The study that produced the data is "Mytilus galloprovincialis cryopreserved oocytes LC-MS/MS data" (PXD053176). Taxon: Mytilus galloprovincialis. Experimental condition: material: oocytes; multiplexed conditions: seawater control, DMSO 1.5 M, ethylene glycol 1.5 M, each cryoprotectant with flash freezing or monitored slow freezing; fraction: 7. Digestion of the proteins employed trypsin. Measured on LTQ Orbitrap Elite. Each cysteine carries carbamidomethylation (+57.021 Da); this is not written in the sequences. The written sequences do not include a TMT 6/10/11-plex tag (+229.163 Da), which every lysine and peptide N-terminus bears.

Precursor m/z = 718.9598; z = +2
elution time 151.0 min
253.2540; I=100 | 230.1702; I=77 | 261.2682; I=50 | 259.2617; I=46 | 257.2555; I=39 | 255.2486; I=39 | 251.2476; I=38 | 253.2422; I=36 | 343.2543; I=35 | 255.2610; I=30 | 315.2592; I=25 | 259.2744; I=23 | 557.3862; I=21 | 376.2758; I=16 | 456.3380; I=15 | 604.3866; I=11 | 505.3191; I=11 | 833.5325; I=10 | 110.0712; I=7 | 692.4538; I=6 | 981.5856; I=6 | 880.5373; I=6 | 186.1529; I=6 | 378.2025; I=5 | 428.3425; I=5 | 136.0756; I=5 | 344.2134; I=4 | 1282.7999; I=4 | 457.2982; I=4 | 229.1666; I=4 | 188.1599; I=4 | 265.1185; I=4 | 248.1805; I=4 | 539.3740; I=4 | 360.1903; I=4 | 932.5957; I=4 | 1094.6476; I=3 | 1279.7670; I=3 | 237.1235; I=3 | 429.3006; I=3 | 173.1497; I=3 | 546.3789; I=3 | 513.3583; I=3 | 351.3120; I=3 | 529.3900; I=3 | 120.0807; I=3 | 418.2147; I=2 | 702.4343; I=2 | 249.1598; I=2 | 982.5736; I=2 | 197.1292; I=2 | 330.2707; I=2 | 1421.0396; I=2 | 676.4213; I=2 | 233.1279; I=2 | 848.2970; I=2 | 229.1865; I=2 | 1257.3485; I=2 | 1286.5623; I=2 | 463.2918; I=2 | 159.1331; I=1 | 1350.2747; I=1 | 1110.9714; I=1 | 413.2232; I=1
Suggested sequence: LITYLVEK (99%)
PTMs: only the fixed ones; Chemical formula: C63[13C]8H119N11[15N]2O17; Theoretical neutral mass: 1435.9056 Da; Mass error: -0.4 ppm; Matched intensity: 34%; Backbone bonds with an ion: 6 of 7; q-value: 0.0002; Protein match: Poly [ADP-ribose] polymerase (MGAL_10B032600, A0A8B6CYA7); Protein's organism: Mytilus galloprovincialis; Measured neutral mass: 1435.905 Da
Peak annotations: {"immonium Y": 136.0756, "cleaved tag": 230.1702, "a1": 315.2592, "b1": 343.2543, "int. ITY-18": 360.1903, "y1": 376.2758, "int. ITY": 378.2025, "a2": 428.3425, "b2": 456.3380, "y2": 505.3191, "a3": 529.3900, "b3-18": 539.3740, "b3": 557.3862, "y3": 604.3866, "b4-18": 702.4343, "b5": 833.5325, "y5": 880.5373, "b6": 932.5957, "y6": 981.5856}